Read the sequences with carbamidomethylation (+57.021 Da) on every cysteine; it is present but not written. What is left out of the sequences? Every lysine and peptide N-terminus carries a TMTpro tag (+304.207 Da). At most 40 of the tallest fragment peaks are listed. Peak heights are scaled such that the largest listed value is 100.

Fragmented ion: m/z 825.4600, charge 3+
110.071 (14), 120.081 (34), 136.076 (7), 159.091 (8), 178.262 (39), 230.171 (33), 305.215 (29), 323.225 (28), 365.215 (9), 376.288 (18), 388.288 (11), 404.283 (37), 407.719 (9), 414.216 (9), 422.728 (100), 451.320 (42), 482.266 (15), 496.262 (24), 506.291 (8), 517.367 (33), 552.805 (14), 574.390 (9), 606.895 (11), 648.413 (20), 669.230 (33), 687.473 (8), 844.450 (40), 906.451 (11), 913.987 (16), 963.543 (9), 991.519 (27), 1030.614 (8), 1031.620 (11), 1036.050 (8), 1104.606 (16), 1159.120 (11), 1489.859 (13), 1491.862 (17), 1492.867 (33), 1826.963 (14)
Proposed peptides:
  VLMPSLSPTMEQGNIVK with a sodium ion in place of a proton (+21.982 Da) (unlocalised) [40%]
Fragment matches: 451.320 (y(1)+ +K), 1826.963 (y(14)+), 913.987 (y(14)++), 1036.050 (y(16)++ +LM), 404.283 (b(1)+ +V), 517.367 (b(2)+ +L), 648.413 (b(3)+ +M), 376.288 (a(1)+), 305.215 (intact tag)

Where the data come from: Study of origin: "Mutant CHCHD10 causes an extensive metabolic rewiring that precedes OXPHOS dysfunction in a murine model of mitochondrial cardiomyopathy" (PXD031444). Sample species: Mus musculus. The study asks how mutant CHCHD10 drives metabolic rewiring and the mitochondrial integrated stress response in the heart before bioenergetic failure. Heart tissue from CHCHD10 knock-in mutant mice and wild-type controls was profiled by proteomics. Sample conditions: material: heart. Protease for the digest: trypsin. Instrument: Orbitrap Fusion Lumos (fragmentation by HCD).